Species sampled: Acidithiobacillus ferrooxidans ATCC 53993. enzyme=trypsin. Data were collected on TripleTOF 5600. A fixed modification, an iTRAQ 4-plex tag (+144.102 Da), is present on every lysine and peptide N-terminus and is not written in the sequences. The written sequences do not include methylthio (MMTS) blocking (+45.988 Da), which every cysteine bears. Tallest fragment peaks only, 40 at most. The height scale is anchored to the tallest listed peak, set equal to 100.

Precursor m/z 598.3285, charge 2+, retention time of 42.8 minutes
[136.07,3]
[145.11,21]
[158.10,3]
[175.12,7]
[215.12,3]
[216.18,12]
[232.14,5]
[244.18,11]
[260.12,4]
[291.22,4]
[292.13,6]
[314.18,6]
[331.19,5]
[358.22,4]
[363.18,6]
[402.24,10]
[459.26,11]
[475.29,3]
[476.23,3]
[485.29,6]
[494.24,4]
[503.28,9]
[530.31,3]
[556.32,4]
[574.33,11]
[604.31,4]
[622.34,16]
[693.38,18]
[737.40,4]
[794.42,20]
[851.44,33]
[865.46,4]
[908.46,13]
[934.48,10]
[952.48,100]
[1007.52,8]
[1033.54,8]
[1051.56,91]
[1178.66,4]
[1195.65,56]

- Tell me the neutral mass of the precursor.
  Applying (m/z − 1.00728) × 2 yields 1194.642 Da.

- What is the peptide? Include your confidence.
  1) VTGTAYGAVGR (99%)

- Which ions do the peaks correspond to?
  y10 (952.48); y9 (851.44); intact tag (145.11); b7 (794.42); y7 (693.38); y6 (622.34); a1 (216.18); y5 (459.26); b5 (574.33); y10-18 (934.48); b3 (402.24); y1 (175.12); b4-18 (485.29); internal AYG (292.13); y3-17 (314.18); y2 (232.14); b5-18 (556.32); b8 (865.46); b6 (737.40); imm. Y (136.07); y2-17 (215.12)

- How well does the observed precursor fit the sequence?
  The expected m/z is 598.3312, making the error -4.5 ppm.

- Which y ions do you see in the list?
  y1, y2, y5, y6, y7, y9 and y10.

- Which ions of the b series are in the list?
  b3, b5, b6, b7 and b8.